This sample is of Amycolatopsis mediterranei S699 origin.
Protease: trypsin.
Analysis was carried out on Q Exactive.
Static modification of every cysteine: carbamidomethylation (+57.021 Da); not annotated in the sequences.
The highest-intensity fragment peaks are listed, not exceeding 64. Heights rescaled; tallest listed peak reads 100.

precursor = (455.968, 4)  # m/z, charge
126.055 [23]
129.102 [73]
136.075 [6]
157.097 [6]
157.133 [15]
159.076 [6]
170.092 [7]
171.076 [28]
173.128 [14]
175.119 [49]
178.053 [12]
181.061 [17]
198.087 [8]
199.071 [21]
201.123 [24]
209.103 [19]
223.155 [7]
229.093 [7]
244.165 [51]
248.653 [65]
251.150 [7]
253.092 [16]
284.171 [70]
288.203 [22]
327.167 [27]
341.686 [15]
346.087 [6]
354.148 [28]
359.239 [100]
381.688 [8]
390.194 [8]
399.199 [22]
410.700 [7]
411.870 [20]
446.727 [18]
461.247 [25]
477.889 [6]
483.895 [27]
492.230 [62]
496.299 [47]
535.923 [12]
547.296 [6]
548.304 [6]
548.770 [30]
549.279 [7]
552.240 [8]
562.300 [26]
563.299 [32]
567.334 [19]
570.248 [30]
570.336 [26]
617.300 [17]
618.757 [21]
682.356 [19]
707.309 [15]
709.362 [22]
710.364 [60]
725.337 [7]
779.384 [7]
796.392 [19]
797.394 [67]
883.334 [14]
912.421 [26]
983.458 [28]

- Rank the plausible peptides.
  - QSGVTDHLADDDAHALR (almost certain)

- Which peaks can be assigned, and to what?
  359.239 = y3, 129.102 = int GV-CO, 284.171 = y5²⁺, 797.394 = y7, 248.653 = y4²⁺, 492.230 = y9²⁺, 175.119 = y1, 496.299 = y4, 570.248 = b11²⁺, 548.770 = y10²⁺, 983.458 = y9, 483.895 = y13³⁺, 912.421 = y8, 201.123 = int VT, 399.199 = y7²⁺, 288.203 = y2, 199.071 = b2-NH3, 618.757 = b12-H2O²⁺, 411.870 = y11³⁺, 209.103 = int AH, 682.356 = y6, 567.334 = y5, 617.300 = y11²⁺, 253.092 = int DH, 341.686 = y6²⁺, 707.309 = b7-H2O, 173.128 = int VT-CO, 535.923 = y15³⁺, 198.087 = b2-H2O, 390.194 = y7-H2O²⁺, 223.155 = int HL-CO, 410.700 = b8-H2O²⁺, 725.337 = y13²⁺, 251.150 = int HL, 779.384 = y7-H2O, 346.087 = int DDD, 157.097 = int GV

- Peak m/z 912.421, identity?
  m/z 912.421 represents y8, namely the last 8 residues (DDDAHALR), charge 1+.